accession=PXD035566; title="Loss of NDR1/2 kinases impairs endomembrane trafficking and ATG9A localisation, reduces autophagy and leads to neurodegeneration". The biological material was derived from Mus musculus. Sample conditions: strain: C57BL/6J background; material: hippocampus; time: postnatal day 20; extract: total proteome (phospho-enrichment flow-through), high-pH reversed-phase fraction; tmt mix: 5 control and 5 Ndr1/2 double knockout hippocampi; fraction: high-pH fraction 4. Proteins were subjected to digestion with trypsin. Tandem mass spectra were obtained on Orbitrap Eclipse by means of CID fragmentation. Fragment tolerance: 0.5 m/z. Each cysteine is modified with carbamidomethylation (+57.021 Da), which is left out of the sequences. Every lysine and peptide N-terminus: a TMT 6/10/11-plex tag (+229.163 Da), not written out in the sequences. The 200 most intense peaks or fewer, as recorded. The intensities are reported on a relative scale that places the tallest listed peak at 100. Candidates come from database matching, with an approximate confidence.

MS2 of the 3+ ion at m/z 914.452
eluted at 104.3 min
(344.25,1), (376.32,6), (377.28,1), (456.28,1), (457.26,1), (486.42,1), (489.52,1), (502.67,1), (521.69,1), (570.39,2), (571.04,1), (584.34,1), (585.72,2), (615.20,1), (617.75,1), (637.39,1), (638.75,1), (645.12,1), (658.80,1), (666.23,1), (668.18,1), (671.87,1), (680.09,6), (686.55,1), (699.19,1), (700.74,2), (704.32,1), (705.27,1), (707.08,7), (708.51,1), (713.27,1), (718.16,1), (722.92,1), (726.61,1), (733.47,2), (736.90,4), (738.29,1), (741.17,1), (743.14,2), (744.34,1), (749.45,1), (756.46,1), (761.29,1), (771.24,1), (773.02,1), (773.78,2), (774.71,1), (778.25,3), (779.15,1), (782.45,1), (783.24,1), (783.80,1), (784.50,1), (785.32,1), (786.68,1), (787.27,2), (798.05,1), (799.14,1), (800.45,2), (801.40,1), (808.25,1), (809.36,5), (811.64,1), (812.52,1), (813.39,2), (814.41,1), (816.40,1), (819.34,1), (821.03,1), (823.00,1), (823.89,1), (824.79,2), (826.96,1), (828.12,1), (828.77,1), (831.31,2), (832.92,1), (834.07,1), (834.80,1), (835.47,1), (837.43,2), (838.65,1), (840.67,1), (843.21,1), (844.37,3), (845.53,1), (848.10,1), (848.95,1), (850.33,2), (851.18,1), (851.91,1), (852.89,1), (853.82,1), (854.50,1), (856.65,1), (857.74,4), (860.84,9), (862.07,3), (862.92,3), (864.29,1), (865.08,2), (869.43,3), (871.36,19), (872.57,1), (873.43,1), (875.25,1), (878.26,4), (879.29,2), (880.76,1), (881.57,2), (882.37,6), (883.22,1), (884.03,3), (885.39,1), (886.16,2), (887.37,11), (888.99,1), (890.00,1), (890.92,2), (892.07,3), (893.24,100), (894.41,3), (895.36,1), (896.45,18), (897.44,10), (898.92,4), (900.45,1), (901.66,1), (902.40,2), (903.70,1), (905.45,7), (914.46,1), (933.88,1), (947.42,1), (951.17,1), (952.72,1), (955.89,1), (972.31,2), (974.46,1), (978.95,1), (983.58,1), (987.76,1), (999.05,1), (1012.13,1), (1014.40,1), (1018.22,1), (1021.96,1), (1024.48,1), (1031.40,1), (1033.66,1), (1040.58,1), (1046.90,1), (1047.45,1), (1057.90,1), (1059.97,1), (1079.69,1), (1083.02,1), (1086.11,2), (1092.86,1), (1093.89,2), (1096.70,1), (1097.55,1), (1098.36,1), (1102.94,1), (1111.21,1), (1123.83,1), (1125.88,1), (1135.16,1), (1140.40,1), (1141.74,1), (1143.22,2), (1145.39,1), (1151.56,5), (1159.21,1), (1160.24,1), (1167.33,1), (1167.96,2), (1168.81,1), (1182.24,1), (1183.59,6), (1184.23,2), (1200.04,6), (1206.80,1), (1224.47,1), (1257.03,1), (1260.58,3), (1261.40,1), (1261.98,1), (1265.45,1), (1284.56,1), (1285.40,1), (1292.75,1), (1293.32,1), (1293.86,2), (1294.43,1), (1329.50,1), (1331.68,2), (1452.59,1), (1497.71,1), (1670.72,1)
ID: LLQAETERLEGWCCQM[+15.9949]DK [0.90]
Modifications: oxidation on M16 | Bonds covered: 3 of 17 | Protein match: Disks large-associated protein 4 (Dlgap4, B1AZP2) | Position in protein: 810-827 | Organism: Mus musculus | Precursor neutral mass: 2740.334 Da
Fragment matches: 376.32 y1 | 1200.04 y17^2 | 707.08 b10^2 | 1183.59 b17^2 | 377.28 y1 iso1